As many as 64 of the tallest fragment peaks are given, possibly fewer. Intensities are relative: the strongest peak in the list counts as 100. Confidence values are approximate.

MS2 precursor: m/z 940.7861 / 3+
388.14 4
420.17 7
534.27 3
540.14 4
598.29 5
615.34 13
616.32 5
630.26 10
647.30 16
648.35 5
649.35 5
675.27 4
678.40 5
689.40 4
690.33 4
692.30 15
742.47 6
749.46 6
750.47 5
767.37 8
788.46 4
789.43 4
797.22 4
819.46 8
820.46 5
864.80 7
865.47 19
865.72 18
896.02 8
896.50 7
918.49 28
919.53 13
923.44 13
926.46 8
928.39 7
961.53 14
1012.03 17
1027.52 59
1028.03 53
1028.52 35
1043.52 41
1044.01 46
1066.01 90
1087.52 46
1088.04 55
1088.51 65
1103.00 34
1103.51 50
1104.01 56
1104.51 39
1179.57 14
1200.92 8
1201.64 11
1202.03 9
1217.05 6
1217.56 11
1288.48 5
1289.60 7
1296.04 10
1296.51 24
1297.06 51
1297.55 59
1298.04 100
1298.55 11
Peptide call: unknown
Precursor neutral mass: 2819.336 Da

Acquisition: The biological source of the sample is Acidithiobacillus caldus. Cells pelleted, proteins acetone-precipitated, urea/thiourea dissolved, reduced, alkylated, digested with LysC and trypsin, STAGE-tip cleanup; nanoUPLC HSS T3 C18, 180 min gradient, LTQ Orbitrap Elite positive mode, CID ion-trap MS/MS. Sample conditions: material: planktonic cells. Digested with trypsin. Instrument: LTQ Orbitrap Elite. Fragment tolerance: 0.5 m/z.